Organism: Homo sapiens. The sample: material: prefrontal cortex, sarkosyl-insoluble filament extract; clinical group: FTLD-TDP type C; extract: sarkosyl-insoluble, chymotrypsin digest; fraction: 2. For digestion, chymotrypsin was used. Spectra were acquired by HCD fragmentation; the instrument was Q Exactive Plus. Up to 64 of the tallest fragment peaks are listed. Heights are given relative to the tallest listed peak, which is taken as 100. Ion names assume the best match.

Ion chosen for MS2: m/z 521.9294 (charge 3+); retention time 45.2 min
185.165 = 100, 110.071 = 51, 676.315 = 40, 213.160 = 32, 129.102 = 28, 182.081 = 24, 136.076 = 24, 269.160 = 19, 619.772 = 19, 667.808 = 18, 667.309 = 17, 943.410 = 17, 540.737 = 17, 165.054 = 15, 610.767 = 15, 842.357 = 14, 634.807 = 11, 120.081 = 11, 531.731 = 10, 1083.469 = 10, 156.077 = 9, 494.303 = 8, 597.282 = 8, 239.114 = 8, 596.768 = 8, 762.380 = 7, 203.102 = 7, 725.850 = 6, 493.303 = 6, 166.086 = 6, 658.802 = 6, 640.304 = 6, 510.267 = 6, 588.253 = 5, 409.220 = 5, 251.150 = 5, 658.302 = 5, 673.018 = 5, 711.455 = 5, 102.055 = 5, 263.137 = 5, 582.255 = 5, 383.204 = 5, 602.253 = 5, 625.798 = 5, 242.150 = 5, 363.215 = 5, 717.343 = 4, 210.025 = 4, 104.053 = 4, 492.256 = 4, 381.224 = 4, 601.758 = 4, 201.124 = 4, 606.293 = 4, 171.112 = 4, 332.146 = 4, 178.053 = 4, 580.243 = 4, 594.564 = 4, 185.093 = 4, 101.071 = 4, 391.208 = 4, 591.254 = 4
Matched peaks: y2 (269.160); y3 (383.204); y5 (640.304); y7 (842.357); y8 (943.410); y9²⁺ (540.737); y11²⁺ (619.772); y12²⁺ (676.315); y13²⁺ (725.850); b2 (213.160); y2-H2O (251.150); y9-H2O²⁺ (531.731); y10-H2O²⁺ (582.255); y11-H2O²⁺ (610.767); y12-H2O²⁺ (667.309); y12-NH3²⁺ (667.808); y13-NH3²⁺ (717.343); a2 (185.165); int. LG (171.112); int. TH (239.114); int. LGTH (409.220); imm(Q) (101.071); imm(E) (102.055); imm(H) (110.071)
Plausible peptides:
1) LVLGTHTSDEQNHL	0.99
Modified residues: none | Chemical formula: C66H106N20O24 | Calculated monoisotopic mass: 1562.7689 Da | Cleavages seen: 9 of 13 | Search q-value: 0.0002 | Residues the ladder does not order: G4-T5, S8-D9, E10-Q11, H13-L14